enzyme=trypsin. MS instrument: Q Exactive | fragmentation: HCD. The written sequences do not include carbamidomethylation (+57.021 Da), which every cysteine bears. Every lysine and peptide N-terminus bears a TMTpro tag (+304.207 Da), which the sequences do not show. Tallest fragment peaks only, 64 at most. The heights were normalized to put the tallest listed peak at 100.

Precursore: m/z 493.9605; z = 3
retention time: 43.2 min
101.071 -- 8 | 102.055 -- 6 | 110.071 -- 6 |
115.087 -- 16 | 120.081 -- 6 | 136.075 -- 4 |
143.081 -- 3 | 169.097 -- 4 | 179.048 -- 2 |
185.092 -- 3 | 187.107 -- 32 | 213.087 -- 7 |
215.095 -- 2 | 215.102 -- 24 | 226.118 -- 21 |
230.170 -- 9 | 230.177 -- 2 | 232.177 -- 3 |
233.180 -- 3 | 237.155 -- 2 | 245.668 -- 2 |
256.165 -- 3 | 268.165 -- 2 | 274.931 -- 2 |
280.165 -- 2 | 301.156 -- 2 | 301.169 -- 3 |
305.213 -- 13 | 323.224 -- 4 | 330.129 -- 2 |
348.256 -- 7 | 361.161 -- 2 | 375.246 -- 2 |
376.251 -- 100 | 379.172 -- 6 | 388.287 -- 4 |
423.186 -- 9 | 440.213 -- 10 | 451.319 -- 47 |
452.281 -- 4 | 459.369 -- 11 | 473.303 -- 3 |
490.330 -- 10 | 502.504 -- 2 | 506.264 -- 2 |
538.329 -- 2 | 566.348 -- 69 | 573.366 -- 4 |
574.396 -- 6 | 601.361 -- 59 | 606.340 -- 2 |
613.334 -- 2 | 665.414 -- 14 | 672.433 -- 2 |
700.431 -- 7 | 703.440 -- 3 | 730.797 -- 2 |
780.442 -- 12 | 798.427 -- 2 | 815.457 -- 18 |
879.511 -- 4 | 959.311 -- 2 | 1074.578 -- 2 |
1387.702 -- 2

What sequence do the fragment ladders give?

With a charge of 3+, the precursor at m/z 493.9605 amounts to 1478.860 Da as a neutral molecule.

Take water plus a proton (19.018) as the start and read the y series from the C-terminus:
y1 451.319: +432.301 = K(+304.21)
y2 566.348: +115.029 = D
y3 665.414: +99.066 = V
y4 780.442: +115.028 = D
y5 879.511: +99.069 = V
Spacing between the final y ion and MH+: 600.36 = a gap, not read here

From the N-terminus, the b series, with one proton (1.007) as its origin:
b1 376.251: +375.244 = A with the terminal +304.21
b2 473.303: +97.052 = P
b3 601.361: +128.058 = Q
b4 700.431: +99.070 = V
b5 815.457: +115.026 = D
What remains between the final b ion and the whole peptide (MH+, less water)? 646.40 = a gap, not read here

The peptide in the match is APQVDVDK, at 1478.859 Da by calculation.

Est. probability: 0.99
Fragment matches:
m/z 101.071: imm(Q)
m/z 187.107: VD-CO internal
m/z 215.102: VD internal
m/z 226.118: PQ internal
m/z 305.213: intact tag
m/z 330.129: DVD internal
m/z 348.256: a1
m/z 376.251: b1
m/z 440.213: PQVD internal
m/z 451.319: y1
m/z 473.303: b2
m/z 566.348: y2
m/z 573.366: a3
m/z 601.361: b3
m/z 665.414: y3
m/z 672.433: a4
m/z 700.431: b4
m/z 780.442: y4
m/z 798.427: b5-NH3
m/z 815.457: b5
m/z 879.511: y5